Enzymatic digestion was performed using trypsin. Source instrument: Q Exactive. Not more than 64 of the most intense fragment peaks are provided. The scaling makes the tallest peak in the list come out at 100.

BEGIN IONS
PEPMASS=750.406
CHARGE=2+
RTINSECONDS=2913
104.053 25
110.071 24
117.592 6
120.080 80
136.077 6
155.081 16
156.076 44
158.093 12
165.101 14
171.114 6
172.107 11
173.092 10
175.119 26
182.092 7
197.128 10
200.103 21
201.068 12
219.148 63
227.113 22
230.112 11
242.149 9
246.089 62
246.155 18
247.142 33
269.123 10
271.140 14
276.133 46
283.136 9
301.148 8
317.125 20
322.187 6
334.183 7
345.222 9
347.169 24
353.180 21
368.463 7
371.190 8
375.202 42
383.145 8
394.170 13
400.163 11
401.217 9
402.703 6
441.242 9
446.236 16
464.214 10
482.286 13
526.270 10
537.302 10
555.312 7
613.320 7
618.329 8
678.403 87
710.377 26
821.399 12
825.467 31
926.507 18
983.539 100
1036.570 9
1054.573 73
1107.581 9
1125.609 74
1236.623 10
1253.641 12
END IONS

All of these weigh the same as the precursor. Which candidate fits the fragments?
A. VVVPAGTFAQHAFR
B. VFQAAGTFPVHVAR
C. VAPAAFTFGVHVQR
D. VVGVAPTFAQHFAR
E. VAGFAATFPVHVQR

B, which is VFQAAGTFPVHVAR.

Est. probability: 99%
Peak assignments: 110.071 [imm H]; 120.080 [imm F]; 158.093 [y1-NH3]; 171.114 [int(VA)]; 172.107 [int(QA-CO)]; 175.119 [y1]; 197.128 [int(PV)]; 200.103 [int(QA)]; 219.148 [a2]; 230.112 [int(AGT)]; 246.155 [y2]; 247.142 [b2]; 271.140 [int(QAA)]; 276.133 [int(FQ)]; 301.148 [int(AAGT)]; 334.183 [int(PVH)]; 345.222 [y3]; 347.169 [int(FQA)]; 375.202 [b3]; 446.236 [b4]; 482.286 [y4]; 618.329 [y12-H2O++]; 678.403 [y6]; 825.467 [y7]; 926.507 [y8]; 983.539 [y9]; 1036.570 [y10-H2O]; 1054.573 [y10]; 1107.581 [y11-H2O]; 1125.609 [y11]; 1236.623 [b12-H2O]